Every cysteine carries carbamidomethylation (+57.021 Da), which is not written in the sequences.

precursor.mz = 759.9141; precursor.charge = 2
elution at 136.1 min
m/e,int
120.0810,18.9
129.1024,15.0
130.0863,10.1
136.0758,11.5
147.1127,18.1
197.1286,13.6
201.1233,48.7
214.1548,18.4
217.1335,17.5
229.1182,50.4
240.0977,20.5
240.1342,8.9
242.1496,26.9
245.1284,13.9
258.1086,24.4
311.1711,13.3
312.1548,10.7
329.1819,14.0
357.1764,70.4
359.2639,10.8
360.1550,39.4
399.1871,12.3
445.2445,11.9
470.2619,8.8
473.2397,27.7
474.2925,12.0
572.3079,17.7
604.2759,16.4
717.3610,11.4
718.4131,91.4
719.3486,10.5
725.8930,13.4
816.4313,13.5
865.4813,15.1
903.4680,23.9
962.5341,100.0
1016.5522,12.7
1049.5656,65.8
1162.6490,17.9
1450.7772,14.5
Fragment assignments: y1 +K (147.11); y3 +LV (359.26); y4 +D (474.29); y6 +PF (718.41); y7 +F (865.48); y8 +P (962.53); y9 +S (1049.57); y10 +L (1162.65); b2 +VE (229.12); b3 +Q (357.18); b4 +L (470.26); y1-H2O (129.10); y1-NH3 (130.09); a2 (201.12); a3 (329.18); int(QL-CO) (214.15); int(PF-CO) (217.13); int(EQ-H2O) (240.10); int(QL) (242.15); int(PF) (245.13); int(EQ) (258.11); int(PFD) (360.16); int(LSPF) (445.24); int(PFDL) (473.24); int(PFDLV) (572.31); int(PFPFD) (604.28); int(PFPFDL) (717.36); immonium F (120.08)
Likeliest peptide: VEQLSPFPFDLVK
Est. probability: 99%
Mods: none
Formula: C73H111N15O20
Mass error: +0.4 ppm
Backbone bonds with an ion: 9 of 12
Source protein: 2-oxoglutarate dehydrogenase complex component E1 (OGDH, A0A8P4FZA4)
Position in protein: 951-963
Taxon: Dicentrarchus labrax
Neutral mass: 1517.814 Da
Residues whose order the peaks leave open: V1-E2, P8-F9, L11-V12

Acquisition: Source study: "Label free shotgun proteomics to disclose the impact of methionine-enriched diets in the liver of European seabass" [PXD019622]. Organism of origin: Dicentrarchus labrax. Experimental condition: material: liver; time: 85 days of feeding. Digestion: trypsin. Mass spectrometer: Q Exactive.